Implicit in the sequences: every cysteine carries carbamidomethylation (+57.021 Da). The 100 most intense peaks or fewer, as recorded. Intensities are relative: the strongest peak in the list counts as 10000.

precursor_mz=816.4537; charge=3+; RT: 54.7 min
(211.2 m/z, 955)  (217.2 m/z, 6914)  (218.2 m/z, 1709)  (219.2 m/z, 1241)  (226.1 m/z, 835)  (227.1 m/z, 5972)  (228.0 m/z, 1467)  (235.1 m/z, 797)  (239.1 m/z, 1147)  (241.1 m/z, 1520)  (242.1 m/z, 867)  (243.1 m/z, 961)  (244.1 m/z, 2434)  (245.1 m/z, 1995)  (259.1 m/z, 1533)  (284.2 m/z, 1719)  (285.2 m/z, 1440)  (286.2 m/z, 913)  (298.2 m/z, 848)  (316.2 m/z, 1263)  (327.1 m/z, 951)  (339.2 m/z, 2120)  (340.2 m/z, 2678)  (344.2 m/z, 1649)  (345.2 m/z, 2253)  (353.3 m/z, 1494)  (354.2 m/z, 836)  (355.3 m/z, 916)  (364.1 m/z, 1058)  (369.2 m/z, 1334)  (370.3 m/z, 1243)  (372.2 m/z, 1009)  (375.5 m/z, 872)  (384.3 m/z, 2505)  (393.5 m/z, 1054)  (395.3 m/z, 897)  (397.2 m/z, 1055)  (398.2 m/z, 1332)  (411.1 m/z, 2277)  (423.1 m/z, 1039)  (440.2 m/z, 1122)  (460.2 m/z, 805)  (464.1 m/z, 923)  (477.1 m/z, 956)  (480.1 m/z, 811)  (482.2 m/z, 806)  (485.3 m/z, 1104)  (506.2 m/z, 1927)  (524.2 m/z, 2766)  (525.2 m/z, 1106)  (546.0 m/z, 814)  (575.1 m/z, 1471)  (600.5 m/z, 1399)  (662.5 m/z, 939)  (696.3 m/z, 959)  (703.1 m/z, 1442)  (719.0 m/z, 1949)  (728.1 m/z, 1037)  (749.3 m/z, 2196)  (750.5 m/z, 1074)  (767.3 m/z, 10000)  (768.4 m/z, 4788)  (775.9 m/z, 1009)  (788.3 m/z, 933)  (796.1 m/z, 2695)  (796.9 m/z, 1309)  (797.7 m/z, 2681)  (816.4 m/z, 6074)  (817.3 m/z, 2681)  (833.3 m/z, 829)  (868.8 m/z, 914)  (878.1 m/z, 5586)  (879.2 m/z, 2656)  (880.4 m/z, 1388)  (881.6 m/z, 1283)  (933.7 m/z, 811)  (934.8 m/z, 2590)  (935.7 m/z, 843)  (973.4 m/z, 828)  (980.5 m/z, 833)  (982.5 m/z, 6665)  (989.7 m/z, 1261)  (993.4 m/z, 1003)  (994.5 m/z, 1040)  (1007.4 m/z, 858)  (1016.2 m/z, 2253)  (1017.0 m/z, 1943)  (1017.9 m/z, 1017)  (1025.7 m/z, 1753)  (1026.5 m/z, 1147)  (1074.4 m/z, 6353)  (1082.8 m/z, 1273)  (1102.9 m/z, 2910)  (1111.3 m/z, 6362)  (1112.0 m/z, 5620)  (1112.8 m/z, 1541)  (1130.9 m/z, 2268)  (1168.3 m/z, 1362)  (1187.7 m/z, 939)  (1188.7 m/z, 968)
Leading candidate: LLGNSPLQVHFTFLIPSTHTPK, 99%
Chemical formula: C115H179N29O30 | Theoretical neutral mass: 2446.3373 Da | Backbone bonds with an ion: 10 of 21 | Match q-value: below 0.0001 | Source protein: Homoserine O-acetyltransferase (metAA, P54167) | Species: Bacillus subtilis | Order taken from the database: L7-F13, P16-T18, P21-K22
Ions assigned:
mz,ion
244.1,y_2
345.2,y_3
482.2,y_4
767.3,y_7
993.4,y_9
933.7,y_16++
982.5,y_17++
1025.7,y_18++
1082.8,y_19++
1111.3,y_20++
227.1,b_2
284.2,b_3
398.2,b_4
485.3,b_5
728.1,b_13++
226.1,y_2-H2O
768.4,y_7 iso1

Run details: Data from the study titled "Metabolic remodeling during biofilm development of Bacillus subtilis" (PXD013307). Biological source: Bacillus subtilis subsp. subtilis NCIB 3610 = ATCC 6051 = DSM 10. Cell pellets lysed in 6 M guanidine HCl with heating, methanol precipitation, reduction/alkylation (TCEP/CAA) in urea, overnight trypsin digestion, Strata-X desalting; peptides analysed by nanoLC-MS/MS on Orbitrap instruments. Conditions of this sample: strain: NCIB 3610; material: pellicle biofilm cells; time: 32 h. Protein cleavage by trypsin. Acquired with HCD fragmentation. Low-resolution MS/MS; allow 0.5 m/z on fragment masses.